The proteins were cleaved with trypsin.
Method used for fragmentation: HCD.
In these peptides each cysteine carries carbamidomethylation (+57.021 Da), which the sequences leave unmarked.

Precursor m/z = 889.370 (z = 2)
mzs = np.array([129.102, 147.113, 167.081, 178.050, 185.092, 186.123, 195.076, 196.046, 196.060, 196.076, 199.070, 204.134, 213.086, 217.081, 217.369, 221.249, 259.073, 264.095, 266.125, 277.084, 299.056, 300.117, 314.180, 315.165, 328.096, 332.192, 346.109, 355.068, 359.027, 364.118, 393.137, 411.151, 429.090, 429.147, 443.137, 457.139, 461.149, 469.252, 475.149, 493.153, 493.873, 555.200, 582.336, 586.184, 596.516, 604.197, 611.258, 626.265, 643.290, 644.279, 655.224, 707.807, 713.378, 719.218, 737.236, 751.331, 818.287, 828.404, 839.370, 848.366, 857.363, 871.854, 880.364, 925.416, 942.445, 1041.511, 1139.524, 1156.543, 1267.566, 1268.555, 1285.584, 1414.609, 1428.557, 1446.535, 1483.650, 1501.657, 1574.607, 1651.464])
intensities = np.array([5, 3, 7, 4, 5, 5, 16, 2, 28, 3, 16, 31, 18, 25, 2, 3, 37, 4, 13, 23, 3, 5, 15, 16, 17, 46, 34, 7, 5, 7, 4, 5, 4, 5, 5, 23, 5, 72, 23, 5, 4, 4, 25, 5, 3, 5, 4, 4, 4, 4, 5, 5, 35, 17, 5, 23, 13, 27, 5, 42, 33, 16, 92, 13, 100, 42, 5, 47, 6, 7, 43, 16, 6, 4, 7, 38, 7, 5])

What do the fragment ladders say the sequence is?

A precursor at m/z 889.370 with charge 2+ means a neutral mass of 1776.725 Da.

y fragments, read from the C-terminus, starting with one water and one proton (19.018):
y1 147.113: +128.095 = K
y2 204.134: +57.021 = G
y3 332.192: +128.058 = Q
y4 469.252: +137.060 = H
y5 582.336: +113.084 = L/I
y6 713.378: +131.042 = M
y7 828.404: +115.026 = D
y8 942.445: +114.041 = N
y9 1041.511: +99.066 = V
y10 1156.543: +115.032 = D
y11 1285.584: +129.041 = E
y12 1414.609: +129.025 = E
y13 1501.657: +87.048 = S
Interval from the last y ion to the full peptide (MH+): 276.08 = a gap, perhaps E + M(+15.99)

Beginning at a proton (1.007), read the b ions from the N-terminus:
b2 277.084: +276.077 = a gap, perhaps E + M(+15.99)
b3 364.118: +87.034 = S
b4 493.153: +129.035 = E
b6 737.236: +244.083 = a gap, perhaps D + E, or M(+15.99) + P
b? 1574.607: +837.371 = an unread stretch
Spacing between the final b ion and MH+ minus water: 185.12 = a gap, perhaps G + K

From these steps alone: [276.077 Da]SEEDVNDMLHQGK. Leu and Ile weigh the same, so both are written L.

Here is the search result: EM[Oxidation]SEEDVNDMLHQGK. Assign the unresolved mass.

EM[Oxidation] accounts for the 276.077 gap (calc. 276.078).
Whole peptide: calculated 1776.729 Da, measured 1776.725.

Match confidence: near certain
Peak annotations: y1-H2O+ 129.102, y1+ 147.113, y2-H2O+ 186.123, int SE-H2O 199.070, y2+ 204.134, b2-CH4SO+ 213.086, int SE 217.081, b2-H2O+ 259.073, int HQ 266.125, b2+ 277.084, b3-CH4SO+ 300.117, y3-H2O+ 314.180, y3-NH3+ 315.165, y3+ 332.192, b3-H2O+ 346.109, b3+ 364.118, int SEED 461.149, y4+ 469.252, b4-H2O+ 475.149, b4+ 493.153, y5+ 582.336, b5-H2O+ 604.197, y11++ 643.290, y12++ 707.807, y6+ 713.378, b6-H2O+ 719.218, b6+ 737.236, y13++ 751.331, b7-H2O+ 818.287, y7+ 828.404, parent-H2O++ 880.364, y8-NH3+ 925.416, y8+ 942.445, y9+ 1041.511, y10-NH3+ 1139.524, y10+ 1156.543, y11-H2O+ 1267.566, y11-NH3+ 1268.555, y11+ 1285.584, y12+ 1414.609, b12-H2O+ 1428.557, b12+ 1446.535, y13-H2O+ 1483.650, y13+ 1501.657, b13+ 1574.607